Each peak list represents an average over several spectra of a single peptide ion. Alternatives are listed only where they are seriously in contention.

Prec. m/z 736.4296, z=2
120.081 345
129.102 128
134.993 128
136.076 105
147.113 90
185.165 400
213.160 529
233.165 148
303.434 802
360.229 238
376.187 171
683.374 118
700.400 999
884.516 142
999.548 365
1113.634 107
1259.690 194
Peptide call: IVFLDALPLTANGK (confidence 90%)
Modified residues: none; Monoisotopic mass: 1470.8446 Da; Share of listed intensity explained: 74%; Cleavages seen: 6 of 13
Explained peaks: 700.400 y7, 213.160 b2, 185.165 a2, 999.548 y10, 120.081 Imm-F, 360.229 b3, 1259.690 y12, 376.187 internal-FLD, 884.516 y9, 129.102 y1-H2O, 683.374 y7-NH3, 147.113 y1

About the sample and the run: Sample: Escherichia coli. Fragmentation method: HCD.